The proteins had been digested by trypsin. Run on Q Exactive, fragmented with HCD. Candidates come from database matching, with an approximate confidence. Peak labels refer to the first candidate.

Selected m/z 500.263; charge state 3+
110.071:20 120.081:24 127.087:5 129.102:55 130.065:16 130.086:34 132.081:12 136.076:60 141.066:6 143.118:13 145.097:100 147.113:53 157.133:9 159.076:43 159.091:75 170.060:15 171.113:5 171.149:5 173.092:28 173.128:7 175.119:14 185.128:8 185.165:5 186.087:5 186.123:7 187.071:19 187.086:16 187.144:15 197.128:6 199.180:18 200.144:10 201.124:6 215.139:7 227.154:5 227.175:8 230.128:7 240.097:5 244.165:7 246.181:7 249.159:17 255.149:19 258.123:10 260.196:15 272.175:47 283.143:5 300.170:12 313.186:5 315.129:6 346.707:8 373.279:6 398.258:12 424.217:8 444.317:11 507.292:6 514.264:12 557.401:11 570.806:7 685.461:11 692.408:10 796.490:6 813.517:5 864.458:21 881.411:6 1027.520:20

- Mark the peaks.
  a2 145.097, imm. W 159.091, imm. Y 136.076, y1-18 129.102, y1 147.113, int WL-28 272.175, y1-17 130.086, b2 173.092, imm. F 120.081, y8 864.458, y9 1027.520, y9^2 514.264, int WL 300.170, int AW 258.123, y6 692.408, y6^2 346.707, y8-17^2 424.217, int GK 186.123, int AW-28 230.128, y2 246.181, y10^2 570.806, y4 507.292, y3^2 197.128

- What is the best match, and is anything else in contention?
  TAWLYGDGKNFVK
Confidence in the match: 99%
Looks chimeric with: DAQQLAIIK, charge 2, m/z 500.30; its peaks: b2 187.071, y2 260.196, b3 315.129, y3 373.279, y4 444.317, y5 557.401, y6 685.461, y7 813.517